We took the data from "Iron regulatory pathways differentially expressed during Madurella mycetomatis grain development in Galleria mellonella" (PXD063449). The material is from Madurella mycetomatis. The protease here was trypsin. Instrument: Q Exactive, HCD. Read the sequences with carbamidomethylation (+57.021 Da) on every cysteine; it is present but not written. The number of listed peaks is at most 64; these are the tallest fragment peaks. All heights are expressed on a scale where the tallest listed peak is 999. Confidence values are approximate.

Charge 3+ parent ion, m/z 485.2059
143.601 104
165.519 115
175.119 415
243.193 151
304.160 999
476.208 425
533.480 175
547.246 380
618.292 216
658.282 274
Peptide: KM(+15.99)LDDCQAGDER, 90%
Modified residues: oxidation on M2 | Molecular formula: C55H92N18O24S2 | Mass error: -1.0 ppm | Matched intensity: 77% | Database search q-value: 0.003 | Organism: Madurella mycetomatis | Measured neutral mass: 1452.596 Da | Order not fixed by the main ion series: K1-Q7, G9-D10
Peaks accounted for: 175.119: y1 +R | 304.160: y2 +E | 476.208: y4 +GD | 547.246: y5 +A | 658.282: y6-17